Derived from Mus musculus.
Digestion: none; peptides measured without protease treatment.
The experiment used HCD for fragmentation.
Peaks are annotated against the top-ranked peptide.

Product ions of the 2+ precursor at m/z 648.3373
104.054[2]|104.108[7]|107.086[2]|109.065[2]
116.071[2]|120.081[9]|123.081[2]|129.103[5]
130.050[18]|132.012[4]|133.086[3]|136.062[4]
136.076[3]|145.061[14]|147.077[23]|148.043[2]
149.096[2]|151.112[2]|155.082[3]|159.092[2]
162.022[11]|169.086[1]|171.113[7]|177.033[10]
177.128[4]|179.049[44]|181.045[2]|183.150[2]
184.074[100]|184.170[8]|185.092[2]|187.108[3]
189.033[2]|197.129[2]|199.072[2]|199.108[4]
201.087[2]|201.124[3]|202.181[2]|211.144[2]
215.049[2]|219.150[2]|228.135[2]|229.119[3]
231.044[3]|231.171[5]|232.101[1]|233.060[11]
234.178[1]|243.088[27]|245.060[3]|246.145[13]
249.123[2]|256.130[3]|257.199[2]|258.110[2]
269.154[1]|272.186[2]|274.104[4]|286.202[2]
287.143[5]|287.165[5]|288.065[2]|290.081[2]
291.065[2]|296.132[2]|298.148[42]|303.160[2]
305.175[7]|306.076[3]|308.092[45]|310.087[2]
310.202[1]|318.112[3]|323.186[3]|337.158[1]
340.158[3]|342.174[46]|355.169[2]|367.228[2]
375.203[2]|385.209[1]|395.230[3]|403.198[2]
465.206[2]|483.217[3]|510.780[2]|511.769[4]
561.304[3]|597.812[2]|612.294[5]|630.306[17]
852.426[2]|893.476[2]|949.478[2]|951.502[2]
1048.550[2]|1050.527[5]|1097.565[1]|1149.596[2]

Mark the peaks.
120.081 → immonium F
130.050 → y1-NH3
147.077 → y1
171.113 → a2
199.108 → b2
228.135 → a3
229.119 → y2-NH3
246.145 → y2
256.130 → b3
375.203 → a4
403.198 → b4
511.769 → y9-H2O++
597.812 → y11++
893.476 → y8
1050.527 → b10
1097.565 → y10
1149.596 → b11

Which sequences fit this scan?
TPGFGDKTFVVQ
How sure: 0.99